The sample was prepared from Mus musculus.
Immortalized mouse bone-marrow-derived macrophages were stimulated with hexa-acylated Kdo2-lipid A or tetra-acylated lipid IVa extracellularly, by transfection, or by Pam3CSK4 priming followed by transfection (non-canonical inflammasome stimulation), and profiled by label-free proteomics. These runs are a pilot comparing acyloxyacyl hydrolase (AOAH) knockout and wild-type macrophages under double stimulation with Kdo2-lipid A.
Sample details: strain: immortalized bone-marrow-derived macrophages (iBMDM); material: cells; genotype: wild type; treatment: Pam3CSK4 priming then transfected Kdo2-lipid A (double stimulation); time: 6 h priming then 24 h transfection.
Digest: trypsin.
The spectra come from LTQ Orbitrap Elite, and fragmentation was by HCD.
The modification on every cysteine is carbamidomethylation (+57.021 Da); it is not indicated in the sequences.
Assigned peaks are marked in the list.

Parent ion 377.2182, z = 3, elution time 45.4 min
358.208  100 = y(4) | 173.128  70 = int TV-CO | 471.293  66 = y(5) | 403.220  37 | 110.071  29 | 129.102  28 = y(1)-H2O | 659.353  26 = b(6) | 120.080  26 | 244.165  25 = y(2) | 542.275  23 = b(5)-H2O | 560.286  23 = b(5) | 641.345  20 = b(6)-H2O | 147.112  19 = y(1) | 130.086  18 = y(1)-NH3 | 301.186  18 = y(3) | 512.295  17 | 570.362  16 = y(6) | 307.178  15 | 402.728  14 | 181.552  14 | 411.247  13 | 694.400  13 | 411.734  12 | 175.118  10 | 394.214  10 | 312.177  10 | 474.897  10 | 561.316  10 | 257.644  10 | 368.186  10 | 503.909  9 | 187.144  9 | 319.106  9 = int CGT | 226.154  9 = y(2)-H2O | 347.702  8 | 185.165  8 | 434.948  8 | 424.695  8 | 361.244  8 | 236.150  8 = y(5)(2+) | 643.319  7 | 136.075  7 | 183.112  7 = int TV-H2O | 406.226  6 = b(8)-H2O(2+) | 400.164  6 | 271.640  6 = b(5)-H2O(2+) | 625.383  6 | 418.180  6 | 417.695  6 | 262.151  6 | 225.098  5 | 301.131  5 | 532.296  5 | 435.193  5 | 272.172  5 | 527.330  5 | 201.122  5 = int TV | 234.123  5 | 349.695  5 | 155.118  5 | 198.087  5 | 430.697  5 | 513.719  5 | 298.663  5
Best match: KLCGTVLGGPK (99%)
Elemental formula: C49H88N14O14S; Precursor error: +0.2 ppm; Cleavages seen: 6 of 10; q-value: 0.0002